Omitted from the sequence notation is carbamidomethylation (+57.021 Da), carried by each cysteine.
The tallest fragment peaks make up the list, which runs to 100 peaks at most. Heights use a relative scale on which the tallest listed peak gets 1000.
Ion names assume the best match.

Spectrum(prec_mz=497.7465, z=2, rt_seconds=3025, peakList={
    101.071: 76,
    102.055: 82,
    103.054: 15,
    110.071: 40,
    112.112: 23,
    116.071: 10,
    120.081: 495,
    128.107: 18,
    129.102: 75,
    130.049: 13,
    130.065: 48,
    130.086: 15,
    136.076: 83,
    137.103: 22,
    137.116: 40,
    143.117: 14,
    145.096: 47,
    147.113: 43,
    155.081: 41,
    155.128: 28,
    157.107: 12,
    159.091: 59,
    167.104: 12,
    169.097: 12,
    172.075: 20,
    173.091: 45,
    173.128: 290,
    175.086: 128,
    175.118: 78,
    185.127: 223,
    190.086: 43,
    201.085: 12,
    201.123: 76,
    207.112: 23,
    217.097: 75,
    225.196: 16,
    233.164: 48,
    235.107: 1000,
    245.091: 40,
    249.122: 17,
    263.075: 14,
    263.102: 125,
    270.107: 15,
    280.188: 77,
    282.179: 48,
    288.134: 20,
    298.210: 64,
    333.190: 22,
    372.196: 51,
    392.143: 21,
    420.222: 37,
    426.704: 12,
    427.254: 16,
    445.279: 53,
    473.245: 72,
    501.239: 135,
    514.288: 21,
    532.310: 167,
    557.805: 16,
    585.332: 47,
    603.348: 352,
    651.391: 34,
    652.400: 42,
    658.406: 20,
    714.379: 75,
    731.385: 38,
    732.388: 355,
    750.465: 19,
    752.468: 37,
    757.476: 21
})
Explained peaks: y1+ +R[+10.0083] at 185.127 | y2+ +I at 298.210 | y3+ +F at 445.279 | y4+ +S at 532.310 | y5+ +A at 603.348 | y6+ +E at 732.388 | b2+ +DF at 263.102 | b3+ +E at 392.143 | y5-H2O+ at 585.332 | y6-H2O+ at 714.379 | b2-H2O+ at 245.091 | a2+ at 235.107 | int EA-CO at 173.091 | int EA at 201.085 | imm. E at 102.055 | imm. F at 120.081
Proposed peptides:
- DFEASFIR[+10.0083]: 99%
Backbone bonds with an ion: 6 of 7; Neutral mass: 993.478 Da

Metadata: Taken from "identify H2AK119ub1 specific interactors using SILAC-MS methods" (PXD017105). Origin (species): Homo sapiens. The study seeks nuclear proteins that bind specifically to nucleosomes carrying H2A lysine 119 monoubiquitination. Immobilised unmodified H2A or H2AK119ub1 mononucleosomes were incubated with SILAC light or heavy 293T nuclear extracts, and the pull-downs were combined and analysed in forward and label-swapped reverse experiments, each in duplicate. Proteins were subjected to digestion with trypsin. Spectra from Q Exactive, fragmentation method HCD.